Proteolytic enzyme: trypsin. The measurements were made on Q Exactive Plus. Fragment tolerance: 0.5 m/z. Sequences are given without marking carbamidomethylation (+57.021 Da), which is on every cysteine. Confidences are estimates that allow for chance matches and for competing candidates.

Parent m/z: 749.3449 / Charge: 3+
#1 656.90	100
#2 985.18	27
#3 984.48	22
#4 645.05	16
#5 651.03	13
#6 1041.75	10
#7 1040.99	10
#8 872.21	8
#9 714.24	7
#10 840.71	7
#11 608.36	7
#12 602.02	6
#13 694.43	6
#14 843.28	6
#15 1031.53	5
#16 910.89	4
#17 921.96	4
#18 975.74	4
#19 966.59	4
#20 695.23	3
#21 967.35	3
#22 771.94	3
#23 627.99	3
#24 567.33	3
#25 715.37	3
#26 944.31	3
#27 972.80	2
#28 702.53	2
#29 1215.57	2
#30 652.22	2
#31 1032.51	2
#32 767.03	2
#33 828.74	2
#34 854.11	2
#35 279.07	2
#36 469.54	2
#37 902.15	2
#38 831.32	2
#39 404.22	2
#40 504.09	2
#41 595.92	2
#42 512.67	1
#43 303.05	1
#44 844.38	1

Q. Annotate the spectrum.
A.
y4: 567.33
y5: 714.24
y6: 843.28
y7: 944.31
y8: 1031.53
y13^2+: 771.94
y15^2+: 872.21
y17^2+: 984.48
y17^3+: 656.90
b2: 279.07
b11: 1215.57
b11^2+: 608.36
b13^2+: 702.53
b15^2+: 840.71
b16^2+: 921.96
b18^2+: 1040.99
y5 M+1: 715.37
y6 M+1: 844.38
y8 M+1: 1032.51

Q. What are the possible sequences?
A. YDPQSLGHFGLSTEFYTHF (0.99)

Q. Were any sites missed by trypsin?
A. The peptide contains none.